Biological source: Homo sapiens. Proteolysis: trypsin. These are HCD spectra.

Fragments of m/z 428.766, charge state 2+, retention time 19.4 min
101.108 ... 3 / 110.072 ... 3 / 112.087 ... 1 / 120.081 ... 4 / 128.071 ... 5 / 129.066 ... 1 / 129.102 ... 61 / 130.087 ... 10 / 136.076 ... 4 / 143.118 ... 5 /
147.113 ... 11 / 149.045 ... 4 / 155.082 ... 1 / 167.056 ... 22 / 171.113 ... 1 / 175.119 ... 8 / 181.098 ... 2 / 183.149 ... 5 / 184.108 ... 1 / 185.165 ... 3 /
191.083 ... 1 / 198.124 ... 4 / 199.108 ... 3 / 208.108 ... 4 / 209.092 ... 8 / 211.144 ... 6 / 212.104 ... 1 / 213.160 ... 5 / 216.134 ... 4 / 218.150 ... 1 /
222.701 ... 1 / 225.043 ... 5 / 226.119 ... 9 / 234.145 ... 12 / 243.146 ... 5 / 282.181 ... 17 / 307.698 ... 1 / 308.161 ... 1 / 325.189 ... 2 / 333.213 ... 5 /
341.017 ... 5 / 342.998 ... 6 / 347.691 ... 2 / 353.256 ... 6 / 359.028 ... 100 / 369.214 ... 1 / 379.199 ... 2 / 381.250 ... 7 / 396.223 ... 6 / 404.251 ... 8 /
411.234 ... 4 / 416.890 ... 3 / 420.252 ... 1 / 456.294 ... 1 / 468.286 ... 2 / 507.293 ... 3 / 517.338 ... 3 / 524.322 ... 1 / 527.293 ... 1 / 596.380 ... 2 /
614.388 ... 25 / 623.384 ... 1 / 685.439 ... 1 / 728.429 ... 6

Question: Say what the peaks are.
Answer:
y1	147.113
y2	234.145
y3	333.213
y4	404.251
y5	517.338
y6	614.388
y6^2+	307.698
y7	728.429
b2	243.146
b5	524.322
b6	623.384
y1-18	129.102
y1-17	130.087
y2-18	216.134
y6-18	596.380
b2-17	226.119
b5-17	507.293
a1	101.108
prec-17^2+	420.252
internal PLA	282.181
internal NPL	325.189
internal PLAV	381.250
internal NPLA	396.223

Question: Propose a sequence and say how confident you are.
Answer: KNPLAVSK, probability 0.99

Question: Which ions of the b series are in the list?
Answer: b2, b5 and b6.

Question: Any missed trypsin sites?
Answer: No cut occurred after K1, so the count is 1.

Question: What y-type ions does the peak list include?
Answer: y1, y2, y3, y4, y5, y6 and y7.

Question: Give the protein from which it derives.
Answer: 2-Hydroxyacid oxidase 1 (HAO1, Q9UJM8), residues 362 to 369.